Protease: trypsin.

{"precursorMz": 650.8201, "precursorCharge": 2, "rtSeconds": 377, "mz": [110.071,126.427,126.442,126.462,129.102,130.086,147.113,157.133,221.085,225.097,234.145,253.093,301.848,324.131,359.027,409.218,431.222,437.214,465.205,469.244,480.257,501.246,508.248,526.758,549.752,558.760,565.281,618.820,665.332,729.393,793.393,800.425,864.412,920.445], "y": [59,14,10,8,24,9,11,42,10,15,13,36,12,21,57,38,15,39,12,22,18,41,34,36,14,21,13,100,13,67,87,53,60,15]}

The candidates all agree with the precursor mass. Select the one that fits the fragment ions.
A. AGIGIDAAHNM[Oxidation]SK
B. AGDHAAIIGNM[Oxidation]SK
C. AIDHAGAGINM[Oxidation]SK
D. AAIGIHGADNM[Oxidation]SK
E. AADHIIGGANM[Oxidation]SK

C: AIDHAGAGINM[Oxidation]SK.

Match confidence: near certain, 99%
Peak annotations: 618.820: parent-CH4SO^2, 793.393: y8, 729.393: y8-CH4SO, 864.412: y9, 110.071: imm(H), 800.425: y9-CH4SO, 157.133: a2, 501.246: y10^2, 437.214: b4, 409.218: a4, 253.093: internal-DH, 526.758: y11-CH4SO^2, 508.248: b5, 129.102: y1-H2O, 469.244: y10-CH4SO^2, 558.760: y11^2, 324.131: internal-DHA, 480.257: a5, 225.097: internal-DH-CO, 431.222: y4-CH4SO, 920.445: b10, 549.752: y11-H2O^2, 665.332: y6, 234.145: y2, 565.281: b6, 147.113: y1, 130.086: y1-NH3